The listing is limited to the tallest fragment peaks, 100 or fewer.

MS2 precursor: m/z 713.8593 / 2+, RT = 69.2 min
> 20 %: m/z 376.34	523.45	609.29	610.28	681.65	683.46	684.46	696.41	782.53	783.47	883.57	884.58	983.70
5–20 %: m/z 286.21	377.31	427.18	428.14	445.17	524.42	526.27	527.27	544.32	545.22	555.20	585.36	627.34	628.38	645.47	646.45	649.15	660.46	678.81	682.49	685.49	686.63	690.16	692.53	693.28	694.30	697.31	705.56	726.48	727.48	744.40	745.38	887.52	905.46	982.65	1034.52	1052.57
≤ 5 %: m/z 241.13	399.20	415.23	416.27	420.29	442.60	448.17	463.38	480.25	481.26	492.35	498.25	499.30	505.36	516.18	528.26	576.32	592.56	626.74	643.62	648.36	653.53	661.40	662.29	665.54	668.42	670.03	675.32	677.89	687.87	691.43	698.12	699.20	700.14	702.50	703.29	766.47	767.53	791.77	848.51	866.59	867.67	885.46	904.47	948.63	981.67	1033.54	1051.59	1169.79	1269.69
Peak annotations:
* 376.34 = y1 +K[TMT6plex]
* 523.45 = y2 +F
* 683.46 = y3 +C[Carbamidomethyl]
* 782.53 = y4 +V
* 883.57 = y5 +T
* 982.65 = y6 +V
* 445.17 = b4
* 544.32 = b5 +V
* 645.47 = b6 +T
* 744.40 = b7 +V
* 904.47 = b8 +C[Carbamidomethyl]
* 1051.59 = b9 +F
* 505.36 = y2-H2O
* 665.54 = y3-H2O
* 866.59 = y5-NH3
* 241.13 = b2-H2O
* 427.18 = b4-H2O
* 526.27 = b5-H2O
* 627.34 = b6-H2O
* 726.48 = b7-H2O
* 1033.54 = b9-H2O
* 377.31 = y1 M+1
* 527.27 = b5-H2O M+1
Best candidate: EEGEVTVC[Carbamidomethyl]FK[TMT6plex]
Confidence: high
Modified residues: carbamidomethylation on C8 and a TMT 6/10/11-plex tag on K10
Molecular formula: C59[13C]4H100N13[15N]O21S
Precursor mass error: +1.9 ppm
Protein's organism: Homo sapiens

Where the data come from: The sample was prepared from Homo sapiens. Sample conditions: run type: fraction series; strain: Jurkat; material: cells; health: T-cell acute lymphoblastic leukemia cell line; time: 4 hours; tmt channels: vehicle (DMSO) x3, ALV1 1 µM, ALV2 1 µM; fraction: 20. The sample was digested using trypsin. Spectra were recorded on Orbitrap Fusion Lumos using CID fragmentation. Expect fragment mass errors of up to 0.5 m/z.